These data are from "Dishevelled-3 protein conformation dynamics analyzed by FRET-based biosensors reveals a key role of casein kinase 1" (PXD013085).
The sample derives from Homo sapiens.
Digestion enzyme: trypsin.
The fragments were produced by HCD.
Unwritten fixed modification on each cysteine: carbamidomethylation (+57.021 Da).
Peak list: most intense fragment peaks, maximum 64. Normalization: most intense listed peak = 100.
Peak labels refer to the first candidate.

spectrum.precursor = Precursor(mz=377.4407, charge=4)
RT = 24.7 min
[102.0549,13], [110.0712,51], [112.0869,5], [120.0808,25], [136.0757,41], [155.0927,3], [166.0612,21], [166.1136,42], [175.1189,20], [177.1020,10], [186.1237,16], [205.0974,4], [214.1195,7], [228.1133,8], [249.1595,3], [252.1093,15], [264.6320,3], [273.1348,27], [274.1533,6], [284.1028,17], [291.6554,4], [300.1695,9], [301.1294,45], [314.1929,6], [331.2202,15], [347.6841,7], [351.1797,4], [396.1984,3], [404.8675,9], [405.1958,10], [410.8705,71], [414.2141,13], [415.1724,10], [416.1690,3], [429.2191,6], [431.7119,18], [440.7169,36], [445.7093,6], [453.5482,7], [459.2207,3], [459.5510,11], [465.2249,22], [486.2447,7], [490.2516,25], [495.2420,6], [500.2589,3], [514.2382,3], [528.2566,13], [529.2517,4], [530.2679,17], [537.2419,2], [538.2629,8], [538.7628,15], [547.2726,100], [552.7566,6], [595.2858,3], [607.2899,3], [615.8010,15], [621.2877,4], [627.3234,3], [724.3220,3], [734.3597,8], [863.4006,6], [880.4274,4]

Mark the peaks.
- 175.1189: y1 +R
- 331.2202: y2 +R
- 166.1136: y2^2
- 274.1533: y4^2 +TD
- 347.6841: y5^2 +F
- 880.4274: y7 +EG
- 440.7169: y7^2
- 490.2516: y8^2 +V
- 547.2726: y9^2 +N
- 615.8010: y10^2 +H
- 410.8705: y10^3
- 465.2249: y11^3 +Y
- 414.2141: b3 +LYH
- 528.2566: b4 +N
- 264.6320: b4^2
- 627.3234: b5 +V
- 314.1929: y2-17
- 429.2191: y3-17
- 530.2679: y4-17
- 734.3597: y6-17
- 863.4006: y7-17
- 431.7119: y7-18^2
- 538.2629: y9-18^2
- 538.7628: y9-17^2
- 607.2899: y10-17^2
- 396.1984: b3-18
- 249.1595: a2
- 500.2589: a4
- 177.1020: GF-28 internal
- 186.1237: NV-28 internal
- 205.0974: GF internal
- 214.1195: NV internal
- 252.1093: HN internal
- 273.1348: YH-28 internal
- 301.1294: YH internal
- 351.1797: HNV internal
- 415.1724: YHN internal
- 514.2382: YHNV internal
- 102.0549: imm. E
- 110.0712: imm. H
- 112.0869: imm. R-17
- 120.0808: imm. F
- 136.0757: imm. Y

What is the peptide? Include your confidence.
LYHNVEGFTDRR - 99%